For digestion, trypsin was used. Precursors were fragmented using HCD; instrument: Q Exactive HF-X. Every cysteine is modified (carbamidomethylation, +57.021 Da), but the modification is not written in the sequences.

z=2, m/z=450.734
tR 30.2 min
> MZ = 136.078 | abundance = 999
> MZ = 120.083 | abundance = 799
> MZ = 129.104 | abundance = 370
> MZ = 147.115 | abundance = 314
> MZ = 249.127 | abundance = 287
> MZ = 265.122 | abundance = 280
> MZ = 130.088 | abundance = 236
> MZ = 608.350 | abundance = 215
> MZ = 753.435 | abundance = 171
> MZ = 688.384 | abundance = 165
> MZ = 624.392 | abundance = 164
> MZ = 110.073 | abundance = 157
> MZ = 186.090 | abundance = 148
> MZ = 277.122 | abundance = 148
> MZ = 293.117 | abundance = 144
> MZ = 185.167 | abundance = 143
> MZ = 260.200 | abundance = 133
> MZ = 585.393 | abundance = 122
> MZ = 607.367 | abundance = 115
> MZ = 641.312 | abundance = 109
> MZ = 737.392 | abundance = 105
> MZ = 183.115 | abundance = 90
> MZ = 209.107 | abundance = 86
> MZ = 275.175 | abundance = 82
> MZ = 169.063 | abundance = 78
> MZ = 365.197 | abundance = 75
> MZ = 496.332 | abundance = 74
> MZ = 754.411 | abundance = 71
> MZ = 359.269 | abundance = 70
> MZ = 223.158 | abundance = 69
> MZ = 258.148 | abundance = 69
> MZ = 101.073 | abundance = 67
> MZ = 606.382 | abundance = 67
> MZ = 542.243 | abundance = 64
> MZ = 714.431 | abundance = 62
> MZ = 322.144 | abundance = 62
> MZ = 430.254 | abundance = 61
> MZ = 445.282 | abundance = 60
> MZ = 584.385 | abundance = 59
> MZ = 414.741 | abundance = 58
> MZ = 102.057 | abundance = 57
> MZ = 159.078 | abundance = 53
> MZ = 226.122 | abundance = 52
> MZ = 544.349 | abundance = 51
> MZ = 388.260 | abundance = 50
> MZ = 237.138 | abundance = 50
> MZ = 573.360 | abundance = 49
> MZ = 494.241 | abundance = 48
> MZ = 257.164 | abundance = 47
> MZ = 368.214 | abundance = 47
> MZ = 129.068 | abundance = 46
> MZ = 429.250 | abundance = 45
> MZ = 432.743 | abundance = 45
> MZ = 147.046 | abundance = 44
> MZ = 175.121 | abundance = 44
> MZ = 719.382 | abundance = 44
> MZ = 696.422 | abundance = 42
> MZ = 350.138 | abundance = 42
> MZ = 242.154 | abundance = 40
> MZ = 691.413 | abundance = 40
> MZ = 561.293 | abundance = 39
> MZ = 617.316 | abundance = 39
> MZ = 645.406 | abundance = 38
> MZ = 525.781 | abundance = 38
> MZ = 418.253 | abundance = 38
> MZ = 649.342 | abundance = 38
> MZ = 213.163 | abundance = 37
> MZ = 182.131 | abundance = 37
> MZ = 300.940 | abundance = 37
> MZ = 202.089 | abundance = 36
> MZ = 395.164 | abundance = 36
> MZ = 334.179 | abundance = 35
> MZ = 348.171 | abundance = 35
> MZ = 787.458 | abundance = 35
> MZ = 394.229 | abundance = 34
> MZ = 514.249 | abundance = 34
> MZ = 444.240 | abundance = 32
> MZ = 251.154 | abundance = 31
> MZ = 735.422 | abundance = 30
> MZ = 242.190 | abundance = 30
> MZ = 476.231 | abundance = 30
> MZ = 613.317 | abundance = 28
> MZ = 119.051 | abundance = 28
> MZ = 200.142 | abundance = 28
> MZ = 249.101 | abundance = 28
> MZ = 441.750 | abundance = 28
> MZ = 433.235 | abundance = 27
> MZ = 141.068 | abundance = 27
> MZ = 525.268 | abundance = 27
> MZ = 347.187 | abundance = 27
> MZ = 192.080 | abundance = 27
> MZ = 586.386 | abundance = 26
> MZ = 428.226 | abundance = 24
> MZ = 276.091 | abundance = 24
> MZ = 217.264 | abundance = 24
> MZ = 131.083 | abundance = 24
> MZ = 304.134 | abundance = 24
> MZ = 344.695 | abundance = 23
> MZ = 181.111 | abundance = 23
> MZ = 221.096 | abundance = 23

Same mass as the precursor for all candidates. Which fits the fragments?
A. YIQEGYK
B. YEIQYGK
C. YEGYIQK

C - YEGYIQK. b and y ions with a match: 2 for A, 4 for B and 7 for C.

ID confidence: 0.99
Fragment matches: 147.115 [y1]; 275.175 [y2]; 388.260 [y3]; 608.350 [y5]; 737.392 [y6]; 293.117 [b2]; 350.138 [b3]; 129.104 [y1-H2O]; 130.088 [y1-NH3]; 257.164 [y2-H2O]; 258.148 [y2-NH3]; 719.382 [y6-H2O]; 265.122 [a2]; 322.144 [a3]; 334.179 [internal-GYI]; 101.073 [immonium Q]; 102.057 [immonium E]; 136.078 [immonium Y]